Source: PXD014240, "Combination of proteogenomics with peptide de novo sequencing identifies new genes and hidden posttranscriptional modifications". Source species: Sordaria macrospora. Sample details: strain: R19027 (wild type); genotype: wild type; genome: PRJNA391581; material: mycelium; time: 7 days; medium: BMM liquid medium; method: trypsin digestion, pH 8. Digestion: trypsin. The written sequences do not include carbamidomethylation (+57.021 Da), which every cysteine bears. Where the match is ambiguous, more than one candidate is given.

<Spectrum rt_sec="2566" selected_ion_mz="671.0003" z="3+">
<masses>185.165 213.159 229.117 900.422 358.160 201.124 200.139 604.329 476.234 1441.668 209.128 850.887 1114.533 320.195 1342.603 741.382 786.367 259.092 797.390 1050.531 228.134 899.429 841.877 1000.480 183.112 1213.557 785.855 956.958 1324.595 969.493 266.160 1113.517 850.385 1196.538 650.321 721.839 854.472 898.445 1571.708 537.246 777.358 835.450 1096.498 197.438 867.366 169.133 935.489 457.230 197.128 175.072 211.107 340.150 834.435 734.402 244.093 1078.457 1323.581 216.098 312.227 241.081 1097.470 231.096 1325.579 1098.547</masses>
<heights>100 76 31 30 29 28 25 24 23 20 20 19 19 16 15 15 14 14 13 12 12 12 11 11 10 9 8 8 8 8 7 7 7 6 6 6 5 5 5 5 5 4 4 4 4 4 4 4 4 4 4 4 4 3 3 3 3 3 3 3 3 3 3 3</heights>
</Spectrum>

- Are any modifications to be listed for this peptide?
  No.

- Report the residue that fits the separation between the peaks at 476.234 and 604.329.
  gap=128.095; residue=lysine (K); residue mass=128.095

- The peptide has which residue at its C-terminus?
  Serine (S).

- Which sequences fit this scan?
  #1 VLVEEVEDEDLHKPVSSS: 0.99

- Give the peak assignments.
  internal PV-CO: 169.133
y2-H2O: 175.072
a2: 185.165
internal PV: 197.128
internal VE-CO: 201.124
internal VE-H2O: 211.107
b2: 213.159
internal VE: 229.117
internal EE-CO: 231.096
internal EE-H2O: 241.081
internal EE: 259.092
internal HK: 266.160
b3: 312.227
internal VEE-H2O: 340.150
internal VEE: 358.160
internal VEEV: 457.230
y5: 476.234
y6: 604.329
y7: 741.382
y14-NH3^2+: 777.358
y14^2+: 785.855
y15-NH3^2+: 841.877
y15^2+: 850.385
y8: 854.472
y9: 969.493
y10: 1098.547
y11-NH3: 1196.538
y11: 1213.557
y12-H2O: 1324.595
y12-NH3: 1325.579
y12: 1342.603
y13: 1441.668

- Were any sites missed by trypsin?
  The peptide contains none.